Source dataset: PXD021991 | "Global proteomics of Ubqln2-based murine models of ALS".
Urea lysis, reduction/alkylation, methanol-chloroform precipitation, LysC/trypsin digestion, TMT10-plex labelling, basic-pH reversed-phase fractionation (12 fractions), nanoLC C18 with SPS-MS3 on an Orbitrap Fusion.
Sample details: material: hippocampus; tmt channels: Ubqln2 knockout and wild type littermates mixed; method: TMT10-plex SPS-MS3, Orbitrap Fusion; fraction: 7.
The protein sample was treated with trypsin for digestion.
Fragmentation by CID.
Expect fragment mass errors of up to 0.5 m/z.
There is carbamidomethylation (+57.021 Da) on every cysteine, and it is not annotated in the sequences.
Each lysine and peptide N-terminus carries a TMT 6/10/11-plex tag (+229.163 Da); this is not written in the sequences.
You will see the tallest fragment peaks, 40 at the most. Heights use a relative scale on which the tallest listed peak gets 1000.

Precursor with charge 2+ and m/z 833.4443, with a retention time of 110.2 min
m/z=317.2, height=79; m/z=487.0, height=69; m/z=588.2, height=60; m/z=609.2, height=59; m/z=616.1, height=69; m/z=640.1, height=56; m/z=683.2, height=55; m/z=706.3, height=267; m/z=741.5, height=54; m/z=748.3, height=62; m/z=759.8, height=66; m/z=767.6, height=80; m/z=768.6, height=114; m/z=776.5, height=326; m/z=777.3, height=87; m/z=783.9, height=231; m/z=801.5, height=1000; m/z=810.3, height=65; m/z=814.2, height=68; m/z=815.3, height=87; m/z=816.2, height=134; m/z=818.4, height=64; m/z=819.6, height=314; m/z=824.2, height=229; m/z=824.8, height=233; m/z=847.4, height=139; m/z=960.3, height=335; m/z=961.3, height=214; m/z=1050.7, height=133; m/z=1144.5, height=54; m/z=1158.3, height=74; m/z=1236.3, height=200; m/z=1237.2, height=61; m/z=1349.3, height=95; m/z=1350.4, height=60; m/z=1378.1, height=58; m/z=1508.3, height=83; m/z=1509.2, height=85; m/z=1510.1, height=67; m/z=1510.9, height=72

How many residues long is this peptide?
Number of residues: 13.

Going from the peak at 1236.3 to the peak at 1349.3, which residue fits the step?
Here the gap is 113.0, a match for leucine or isoleucine (L/I) with its residue mass of 113.1.

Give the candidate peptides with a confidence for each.
SIGECALPSAYIR (99%)

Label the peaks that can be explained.
  960.3 b7
  776.5 b5
  819.6 y7
  706.3 y6
  824.2 precursor-H2O(2+)
  961.3 b7+i
  1236.3 y11
  847.4 b6
  1050.7 y9
  1349.3 y12
  777.3 b5+i
  317.2 b1
  487.0 b3
  616.1 b4
  748.3 a5
  1237.2 y11+i
  1350.4 y12+i
  588.2 a4
  609.2 y5
  1144.5 b9

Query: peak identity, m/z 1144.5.
The ion at m/z 1144.5 is b9, corresponding to the first 9 residues (SIGECALPS), charge 1+.

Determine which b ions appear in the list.
b1, b3, b4, b5, b6, b7 and b9.

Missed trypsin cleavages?
Zero.

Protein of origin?
Isoform 3 of Ral GTPase-activating protein subunit alpha-1 (RALGAPA1, Q6GYQ0-3, Homo sapiens), residues 761 to 773 (other genes whose proteins hold it: 1).